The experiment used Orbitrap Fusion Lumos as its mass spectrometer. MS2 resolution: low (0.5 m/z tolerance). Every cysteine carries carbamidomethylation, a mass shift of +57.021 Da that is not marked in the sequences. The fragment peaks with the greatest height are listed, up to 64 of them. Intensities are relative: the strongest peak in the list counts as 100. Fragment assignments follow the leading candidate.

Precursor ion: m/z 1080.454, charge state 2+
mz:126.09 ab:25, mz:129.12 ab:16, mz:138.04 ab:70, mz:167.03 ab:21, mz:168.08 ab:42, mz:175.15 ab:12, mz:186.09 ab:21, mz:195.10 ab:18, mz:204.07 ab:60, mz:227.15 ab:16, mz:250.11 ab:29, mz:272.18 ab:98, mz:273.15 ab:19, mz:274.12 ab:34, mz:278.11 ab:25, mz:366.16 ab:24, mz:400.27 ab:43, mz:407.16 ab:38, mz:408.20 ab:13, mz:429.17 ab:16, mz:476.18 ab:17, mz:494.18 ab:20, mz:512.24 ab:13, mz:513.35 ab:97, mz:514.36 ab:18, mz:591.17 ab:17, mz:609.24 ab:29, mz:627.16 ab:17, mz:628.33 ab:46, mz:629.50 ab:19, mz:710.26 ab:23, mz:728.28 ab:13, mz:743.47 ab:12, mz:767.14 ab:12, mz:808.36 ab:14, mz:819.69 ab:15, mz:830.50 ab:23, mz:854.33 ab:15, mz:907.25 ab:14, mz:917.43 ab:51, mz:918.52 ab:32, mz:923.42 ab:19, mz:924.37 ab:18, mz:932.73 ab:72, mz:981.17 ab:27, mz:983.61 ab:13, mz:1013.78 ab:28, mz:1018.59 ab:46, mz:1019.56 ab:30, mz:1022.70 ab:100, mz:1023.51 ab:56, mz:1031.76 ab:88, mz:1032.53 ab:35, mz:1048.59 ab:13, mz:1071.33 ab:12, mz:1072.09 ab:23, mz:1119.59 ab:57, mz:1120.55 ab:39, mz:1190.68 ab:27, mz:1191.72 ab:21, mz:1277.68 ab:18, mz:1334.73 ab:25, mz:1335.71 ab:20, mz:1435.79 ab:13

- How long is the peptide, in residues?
  Length: 20 residues.

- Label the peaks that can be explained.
  y1 (175.15) | y2 (272.18) | y3 (400.27) | y4 (513.35) | y5 (628.33) | y6 (743.47) | y7 (830.50) | y8 (917.43) | y9 (1018.59) | y10 (1119.59) | y11 (1190.68) | y12 (1277.68) | y13 (1334.73) | y14 (1435.79) | y16²⁺ (819.69) | y18²⁺ (932.73) | b5-H3PO4 (512.24) | b6-H3PO4 (627.16) | b7-H3PO4 (728.28) | b7-H2O (808.36) | a3 (366.16) | prec-H3PO4²⁺ (1031.76) | prec-H2O²⁺ (1071.33) | y4+i (514.36) | y5+i (629.50) | y8+i (918.52) | y9+i (1019.56) | y10+i (1120.55) | y11+i (1191.72) | y13+i (1335.71)

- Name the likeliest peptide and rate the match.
  ES(ph)PESDTGSATTSSDDIKPR [0.90] or ESPES(ph)DTGSATTSSDDIKPR [0.05]
These differ only in where the modification sits.

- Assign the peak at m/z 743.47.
  m/z 743.47 is y6: the last 6 residues (DDIKPR), charge 1+.

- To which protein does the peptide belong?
  BTB/POZ domain-containing protein 8 (BTBD8, Q5XKL5), residues 1246 to 1265.

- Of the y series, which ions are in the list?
  y1, y2, y3, y4, y5, y6, y7, y8, y9, y10, y11, y12, y13, y14, y16 and y18.